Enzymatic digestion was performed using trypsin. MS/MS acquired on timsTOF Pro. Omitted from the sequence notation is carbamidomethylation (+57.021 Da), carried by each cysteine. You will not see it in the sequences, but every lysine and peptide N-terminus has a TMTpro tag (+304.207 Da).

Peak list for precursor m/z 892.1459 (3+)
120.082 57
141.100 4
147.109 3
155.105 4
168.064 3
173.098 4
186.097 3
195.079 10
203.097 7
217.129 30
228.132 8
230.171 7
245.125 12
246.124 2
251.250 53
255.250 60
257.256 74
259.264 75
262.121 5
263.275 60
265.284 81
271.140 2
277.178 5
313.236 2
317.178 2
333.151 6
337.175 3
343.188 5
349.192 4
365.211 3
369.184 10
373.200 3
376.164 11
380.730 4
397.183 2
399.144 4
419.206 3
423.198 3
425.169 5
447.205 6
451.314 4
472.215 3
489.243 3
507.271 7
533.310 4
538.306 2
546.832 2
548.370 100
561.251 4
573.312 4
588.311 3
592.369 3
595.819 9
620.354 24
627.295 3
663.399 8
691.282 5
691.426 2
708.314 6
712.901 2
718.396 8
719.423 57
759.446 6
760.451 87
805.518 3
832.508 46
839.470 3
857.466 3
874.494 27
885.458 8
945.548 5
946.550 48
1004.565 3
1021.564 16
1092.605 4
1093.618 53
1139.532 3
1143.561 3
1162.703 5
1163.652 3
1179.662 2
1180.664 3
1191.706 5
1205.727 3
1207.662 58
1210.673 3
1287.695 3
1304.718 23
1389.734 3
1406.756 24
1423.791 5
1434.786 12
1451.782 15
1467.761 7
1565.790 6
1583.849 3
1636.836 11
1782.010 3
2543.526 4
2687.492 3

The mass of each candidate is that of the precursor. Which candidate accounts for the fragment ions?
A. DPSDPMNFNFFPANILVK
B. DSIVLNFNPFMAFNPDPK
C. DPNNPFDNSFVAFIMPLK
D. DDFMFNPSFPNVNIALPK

DSIVLNFNPFMAFNPDPK, choice B. b and y ions matched in the spectrum: 1 for A, 18 for B, 1 for C and 2 for D.

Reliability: high
Peak identities:
m/z 451.314: y1
m/z 548.370: y2
m/z 663.399: y3
m/z 760.451: y4
m/z 380.730: y4(2+)
m/z 874.494: y5
m/z 1021.564: y6
m/z 1092.605: y7
m/z 1467.761: y10
m/z 507.271: b2
m/z 620.354: b3
m/z 719.423: b4
m/z 832.508: b5
m/z 946.550: b6
m/z 1093.618: b7
m/z 1207.662: b8
m/z 1304.718: b9
m/z 1451.782: b10
m/z 857.466: y5-17
m/z 1287.695: b9-17
m/z 1565.790: b11-17
m/z 1636.836: b12-17
m/z 691.426: a4
m/z 1179.662: a8
m/z 1423.791: a10
m/z 228.132: int. LN
m/z 376.164: int. NFN
m/z 447.205: int. PFMA
m/z 489.243: int. LNFN
m/z 708.314: int. PFMAFN
m/z 120.082: Imm-F
m/z 1180.664: a8+i